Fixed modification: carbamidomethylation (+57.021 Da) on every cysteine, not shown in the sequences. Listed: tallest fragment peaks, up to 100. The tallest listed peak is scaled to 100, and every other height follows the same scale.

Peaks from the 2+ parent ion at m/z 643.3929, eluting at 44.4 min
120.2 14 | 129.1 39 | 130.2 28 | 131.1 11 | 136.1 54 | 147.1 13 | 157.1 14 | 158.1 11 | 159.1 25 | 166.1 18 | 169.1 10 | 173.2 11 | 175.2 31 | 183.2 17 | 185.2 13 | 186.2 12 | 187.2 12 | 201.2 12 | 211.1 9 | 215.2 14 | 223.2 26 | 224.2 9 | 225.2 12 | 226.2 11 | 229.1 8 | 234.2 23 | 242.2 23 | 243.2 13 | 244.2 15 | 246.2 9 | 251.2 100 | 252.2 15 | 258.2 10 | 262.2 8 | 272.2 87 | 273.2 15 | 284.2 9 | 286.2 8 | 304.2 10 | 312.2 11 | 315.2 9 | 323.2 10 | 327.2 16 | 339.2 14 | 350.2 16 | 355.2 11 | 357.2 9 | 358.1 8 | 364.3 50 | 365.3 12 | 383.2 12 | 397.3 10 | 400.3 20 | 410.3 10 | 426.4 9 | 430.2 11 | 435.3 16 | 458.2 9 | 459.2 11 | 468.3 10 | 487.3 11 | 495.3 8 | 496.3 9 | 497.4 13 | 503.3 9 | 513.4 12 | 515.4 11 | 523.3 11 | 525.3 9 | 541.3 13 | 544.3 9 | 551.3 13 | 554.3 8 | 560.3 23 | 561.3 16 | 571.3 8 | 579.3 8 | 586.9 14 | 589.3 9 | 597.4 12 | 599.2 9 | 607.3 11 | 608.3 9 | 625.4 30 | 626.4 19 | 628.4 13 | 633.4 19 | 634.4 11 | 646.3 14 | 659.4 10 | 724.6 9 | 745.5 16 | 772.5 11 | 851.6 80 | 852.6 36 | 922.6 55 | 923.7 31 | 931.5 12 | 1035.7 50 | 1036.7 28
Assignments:
175.2: y1 +R
400.3: y4 +PAG
513.4: y5 +I
851.6: y8 +PQI
922.6: y9 +A
1035.7: y10 +I
251.2: b2 +LH
364.3: b3 +I
435.3: b4 +A
157.1: y1-H2O
286.2: y3-NH3
383.2: y4-NH3
495.3: y5-H2O
496.3: y5-NH3
223.2: a2
365.3: b3 M+1
852.6: y8 M+1
923.7: y9 M+1
1036.7: y10 M+1
Peptide matches:
  LHIAPQIIPAGR | confident
Modifications: none
Molecular formula: C59H100N18O14
Monoisotopic mass: 1284.7666 Da
Precursor error: +3.6 ppm
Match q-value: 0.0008
Precursor neutral mass: 1284.771 Da
Residues the ladder does not order: L1-H2, P5-I7, P9-G11

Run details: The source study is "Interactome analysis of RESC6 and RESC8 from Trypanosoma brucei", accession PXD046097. Derived from Trypanosoma brucei. Sample details: strain: procyclic form 29-13; material: mitochondrial extract; extract: streptavidin pulldown of biotinylated proteins; genotype: RESC8-TurboID, RESC14 RNAi. Cleavage enzyme: trypsin. Data were collected with HCD fragmentation on Orbitrap Fusion Lumos. Expect fragment mass errors of up to 0.5 m/z.